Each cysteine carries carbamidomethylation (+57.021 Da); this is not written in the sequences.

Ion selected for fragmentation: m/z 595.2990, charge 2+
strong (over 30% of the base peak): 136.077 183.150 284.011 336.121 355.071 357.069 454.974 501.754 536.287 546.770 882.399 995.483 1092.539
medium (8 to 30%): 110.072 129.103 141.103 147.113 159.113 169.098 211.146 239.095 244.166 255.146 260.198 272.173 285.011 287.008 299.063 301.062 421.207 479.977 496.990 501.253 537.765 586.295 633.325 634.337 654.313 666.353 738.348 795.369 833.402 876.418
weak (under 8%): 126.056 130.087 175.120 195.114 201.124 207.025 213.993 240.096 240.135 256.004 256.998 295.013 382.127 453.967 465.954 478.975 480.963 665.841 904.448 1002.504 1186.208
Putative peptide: PPLSGSDTYPR (99%)
Chemical formula: C52H80N14O18 | Matched intensity: 38% | Bonds covered: 8 of 10 | Species: Homo sapiens | Order not shown by the fragments: S6-D7, T8-Y9
Peaks accounted for: 136.077 -> imm. Y, 175.120 -> y1, 195.114 -> b2, 255.146 -> y2-NH3, 272.173 -> y2, 536.287 -> y4, 537.765 -> y10-H2O++, 546.770 -> y10++, 586.295 -> prec-H2O++, 654.313 -> b7, 738.348 -> y6, 795.369 -> y7, 882.399 -> y8, 995.483 -> y9, 1092.539 -> y10

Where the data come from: The sample comes from Homo sapiens. Fragmentation technique: HCD.